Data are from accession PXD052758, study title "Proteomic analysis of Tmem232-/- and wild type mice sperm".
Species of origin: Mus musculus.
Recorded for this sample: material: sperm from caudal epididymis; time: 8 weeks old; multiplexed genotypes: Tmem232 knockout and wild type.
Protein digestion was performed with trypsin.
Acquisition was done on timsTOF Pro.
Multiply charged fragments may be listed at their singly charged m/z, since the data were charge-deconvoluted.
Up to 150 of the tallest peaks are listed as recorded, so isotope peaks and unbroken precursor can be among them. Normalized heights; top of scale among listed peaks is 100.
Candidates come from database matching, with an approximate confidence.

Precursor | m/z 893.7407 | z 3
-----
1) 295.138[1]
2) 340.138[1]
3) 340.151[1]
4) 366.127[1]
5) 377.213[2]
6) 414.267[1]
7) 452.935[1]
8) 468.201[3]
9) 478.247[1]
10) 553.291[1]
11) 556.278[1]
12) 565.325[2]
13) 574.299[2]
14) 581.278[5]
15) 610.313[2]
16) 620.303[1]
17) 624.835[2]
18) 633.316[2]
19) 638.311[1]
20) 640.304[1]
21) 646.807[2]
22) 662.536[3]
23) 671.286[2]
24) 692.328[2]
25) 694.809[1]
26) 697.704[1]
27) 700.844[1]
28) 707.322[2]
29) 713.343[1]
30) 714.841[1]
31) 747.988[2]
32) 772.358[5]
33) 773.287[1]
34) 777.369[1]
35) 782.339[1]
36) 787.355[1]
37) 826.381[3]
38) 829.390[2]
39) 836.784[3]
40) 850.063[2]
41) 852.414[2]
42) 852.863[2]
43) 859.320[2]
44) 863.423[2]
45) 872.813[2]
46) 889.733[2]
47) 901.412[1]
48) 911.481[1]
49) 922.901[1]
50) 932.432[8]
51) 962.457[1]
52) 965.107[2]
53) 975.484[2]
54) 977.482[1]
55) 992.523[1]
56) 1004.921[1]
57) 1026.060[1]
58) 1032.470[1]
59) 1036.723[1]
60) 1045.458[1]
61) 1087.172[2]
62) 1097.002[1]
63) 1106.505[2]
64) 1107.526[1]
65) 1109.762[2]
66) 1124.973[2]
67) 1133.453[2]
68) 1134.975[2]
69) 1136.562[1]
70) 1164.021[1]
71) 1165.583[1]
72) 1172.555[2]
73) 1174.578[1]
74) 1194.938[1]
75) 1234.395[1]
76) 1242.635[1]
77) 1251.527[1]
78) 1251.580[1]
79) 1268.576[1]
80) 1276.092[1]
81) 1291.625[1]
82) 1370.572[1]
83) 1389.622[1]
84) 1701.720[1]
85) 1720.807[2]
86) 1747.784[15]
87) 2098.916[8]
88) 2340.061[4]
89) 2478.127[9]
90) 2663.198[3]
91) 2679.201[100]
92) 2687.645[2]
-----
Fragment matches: y4+ at 414.27 | y5+ +C(cam) at 574.30 | y8+ +PC(cam)T at 932.43 | y11+ +DGF at 1251.53 | y12++ +H at 694.81 | y15++ +GMQ at 852.86 | y19+ at 2098.92 | y20++ +L at 1106.51 | y21+ +Q at 2340.06 | y22+++ +H at 826.38 | b3+ +MAH at 340.14 | b4+ +Q at 468.20 | b5+ +L at 581.28 | b6+ +G at 638.31 | b9+ +HSL at 975.48 | b12+ +GMQ at 1291.63 | b13++ +H at 714.84 | b14++ +D at 772.36 | b16+ +GF at 1747.78 | b17++ +P at 922.90 | b20++ +C(cam)TC(cam) at 1133.45 | y12-H2O+ at 1370.57 | b6-H2O+ at 620.30 | b20-NH3++ at 1124.97 | a5+ at 553.29 | a6+ at 610.31 | p+ at 2679.20
Top hit: MAHQLGHSLGMQHDGFPC(cam)TC(cam)PLGK, probability 90%
Molecular formula: C113H175N35O33S4 | Share of listed intensity explained: 64% | Cleavages seen: 13 of 23 | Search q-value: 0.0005 | Protein: Disintegrin and metalloproteinase domain-containing protein 7 (Adam7, O35227) | Location: 333-356 | Measured neutral mass: 2678.200 Da | Stretches of unproven order: M1-A2, H7-L9, G10-Q12, G15-F16, C18-T19, P21-K24